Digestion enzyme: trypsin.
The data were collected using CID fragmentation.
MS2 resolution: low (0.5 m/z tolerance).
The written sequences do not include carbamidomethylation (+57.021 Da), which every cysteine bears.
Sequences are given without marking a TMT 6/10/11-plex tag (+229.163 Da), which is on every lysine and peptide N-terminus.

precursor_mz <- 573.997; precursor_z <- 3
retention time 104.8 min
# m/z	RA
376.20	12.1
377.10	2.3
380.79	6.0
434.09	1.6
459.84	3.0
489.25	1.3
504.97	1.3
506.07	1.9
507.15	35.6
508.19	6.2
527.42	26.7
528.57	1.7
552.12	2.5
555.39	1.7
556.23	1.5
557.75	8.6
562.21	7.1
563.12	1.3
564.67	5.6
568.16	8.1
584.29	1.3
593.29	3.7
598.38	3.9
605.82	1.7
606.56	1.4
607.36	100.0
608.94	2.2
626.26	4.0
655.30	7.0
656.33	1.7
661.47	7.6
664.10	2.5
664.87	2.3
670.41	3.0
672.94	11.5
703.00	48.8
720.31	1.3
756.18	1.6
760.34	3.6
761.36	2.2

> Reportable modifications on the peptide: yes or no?
No, none to report.

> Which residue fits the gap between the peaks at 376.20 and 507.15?
The gap amounts to 130.95; the matching residue is methionine (M) at residue mass 131.04.

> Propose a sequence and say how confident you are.
1) NVLVTEDNVMK | firm

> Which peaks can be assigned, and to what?
607.36 b9^2, 507.15 y2, 376.20 y1, 672.94 b10^2, 557.75 b8^2, 568.16 parent-H2O^3, 655.30 b4, 508.19 y2 iso1, 377.10 y1 iso1, 656.33 b4 iso1

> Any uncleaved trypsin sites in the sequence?
None.

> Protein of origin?
Fibroblast growth factor receptor 3 (FGFR3, P22607, Homo sapiens), residues 622 to 632 (other genes whose proteins hold it: 4).